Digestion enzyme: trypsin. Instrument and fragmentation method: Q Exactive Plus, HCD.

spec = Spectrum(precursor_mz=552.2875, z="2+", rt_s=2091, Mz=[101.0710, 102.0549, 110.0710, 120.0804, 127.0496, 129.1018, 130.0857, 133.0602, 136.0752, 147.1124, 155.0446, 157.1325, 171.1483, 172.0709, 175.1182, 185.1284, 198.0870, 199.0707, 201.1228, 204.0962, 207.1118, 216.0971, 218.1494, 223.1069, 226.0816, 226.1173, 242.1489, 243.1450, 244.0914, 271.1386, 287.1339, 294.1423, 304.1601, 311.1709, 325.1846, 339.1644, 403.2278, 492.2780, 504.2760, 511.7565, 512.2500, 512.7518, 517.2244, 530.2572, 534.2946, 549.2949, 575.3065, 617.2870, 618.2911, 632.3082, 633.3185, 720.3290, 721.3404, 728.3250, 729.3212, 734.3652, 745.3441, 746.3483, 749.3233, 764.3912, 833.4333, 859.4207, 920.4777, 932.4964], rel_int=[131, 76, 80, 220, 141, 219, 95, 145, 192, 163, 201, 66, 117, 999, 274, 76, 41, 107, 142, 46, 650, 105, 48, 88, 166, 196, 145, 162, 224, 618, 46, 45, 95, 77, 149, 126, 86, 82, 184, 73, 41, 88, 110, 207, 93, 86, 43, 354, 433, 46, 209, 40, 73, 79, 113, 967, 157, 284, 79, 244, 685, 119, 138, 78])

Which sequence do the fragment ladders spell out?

The neutral mass calculated from the precursor m/z 552.2875 and charge 2+ is 1102.560 Da.

y ions in order from the C-terminus, measured from water plus a proton (19.018):
y1 147.1124: +128.0946 = K
y2 218.1494: +71.0370 = A
y4 403.2278: +185.0784 = tentatively A + N, or G + Q, order unknown
y5 504.2760: +101.0482 = T
y6 633.3185: +129.0425 = E
y7 734.3652: +101.0467 = T
y8 833.4333: +99.0681 = V
y9 932.4964: +99.0631 = V
Whole peptide (MH+) minus the last y ion: 171.07 = tentatively G + N, order unknown

b series, read from the N-terminus, starting from a proton (1.007):
b2 172.0709: +171.0636 = tentatively G + N, order unknown
b3 271.1386: +99.0677 = V

The steps fix (171.0636 Da)VVTET(185.0784 Da)AK, where a mass stands for residues that they leave open.

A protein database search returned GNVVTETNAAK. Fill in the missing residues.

GN weighs 171.064, for the gap of 171.0636.
NA weighs 185.080, for the gap of 185.0784.
The whole peptide comes to 1102.562 Da, against 1102.560 measured.

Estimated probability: 99%
Labelled peaks: immonium E at 102.0549, y1-H2O at 129.1018, y1-NH3 at 130.0857, y1 at 147.1124, b2-NH3 at 155.0446, b2 at 172.0709, y2-NH3 at 201.1228, y2 at 218.1494, a3 at 243.1450, b3 at 271.1386, internal-TNA at 287.1339, y4 at 403.2278, y5 at 504.2760, y6 at 633.3185, y7 at 734.3652, y8 at 833.4333, y9 at 932.4964